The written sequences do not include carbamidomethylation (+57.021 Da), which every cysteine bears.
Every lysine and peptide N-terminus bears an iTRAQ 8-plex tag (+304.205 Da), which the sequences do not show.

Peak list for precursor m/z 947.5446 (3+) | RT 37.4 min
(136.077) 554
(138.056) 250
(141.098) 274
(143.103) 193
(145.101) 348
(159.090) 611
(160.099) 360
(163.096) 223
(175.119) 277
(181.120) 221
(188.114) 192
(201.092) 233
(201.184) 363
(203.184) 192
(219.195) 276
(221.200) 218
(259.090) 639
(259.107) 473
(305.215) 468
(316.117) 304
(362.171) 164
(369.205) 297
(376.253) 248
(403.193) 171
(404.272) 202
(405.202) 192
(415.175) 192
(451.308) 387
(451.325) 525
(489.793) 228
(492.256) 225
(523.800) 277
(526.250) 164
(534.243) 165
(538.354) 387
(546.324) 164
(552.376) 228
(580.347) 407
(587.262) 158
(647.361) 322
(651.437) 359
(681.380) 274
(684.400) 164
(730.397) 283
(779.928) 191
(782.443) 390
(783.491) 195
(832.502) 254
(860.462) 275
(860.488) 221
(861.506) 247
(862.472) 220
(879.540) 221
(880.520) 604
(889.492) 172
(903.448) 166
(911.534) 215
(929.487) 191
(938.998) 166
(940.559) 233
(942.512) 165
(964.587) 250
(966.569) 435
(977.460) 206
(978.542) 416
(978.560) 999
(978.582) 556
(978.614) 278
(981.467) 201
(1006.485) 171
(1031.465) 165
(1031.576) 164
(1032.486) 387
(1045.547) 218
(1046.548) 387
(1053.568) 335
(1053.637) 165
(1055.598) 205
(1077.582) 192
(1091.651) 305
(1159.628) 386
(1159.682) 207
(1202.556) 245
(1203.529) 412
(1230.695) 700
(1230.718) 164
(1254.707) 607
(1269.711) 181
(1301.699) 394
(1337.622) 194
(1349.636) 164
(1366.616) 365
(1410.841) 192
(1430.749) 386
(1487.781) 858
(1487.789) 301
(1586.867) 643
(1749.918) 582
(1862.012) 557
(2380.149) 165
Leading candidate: RADNVWLAAEGVYLPVTETK
P(correct): 99%
PTMs: only the fixed ones
Chemical formula: C115[13C]14H206N32[15N]2O37
Monoisotopic mass: 2839.5694 Da
Intensity explained: 27%
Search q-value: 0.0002
Protein: MIR domain-containing protein (Ahy_A10g048329, A0A445B4X8)
Position in protein: 203-222
Residues the ladder does not order: R1-V5, L7-A8, A9-E10, P15-V16, T17-E18
Ion assignments: 1230.695 b8 | 1586.867 b12 | 159.090 Imm-W | 1254.707 y8 | 1749.918 b13 | 978.582 y6 | 136.077 Imm-Y | 451.325 y1 | 305.215 tag ion | 782.443 y4 | 1046.548 b6 | 1430.749 b10 | 1091.651 y7 | 1487.789 b11 | 489.793 y6²⁺ | 552.376 y2 | 860.488 b5 | 1410.841 y10 | 889.492 y14-NH3²⁺ | 546.324 y7²⁺ | 1031.576 y16-H2O²⁺

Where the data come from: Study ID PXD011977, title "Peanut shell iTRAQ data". The biological material was derived from Arachis hypogaea. Conditions of this sample: run type: fraction series; material: shell; extract: high-pH reversed-phase peptide fraction; itraq channels: mixed treatment conditions. Protein digestion was performed with trypsin. The data come from TripleTOF 5600.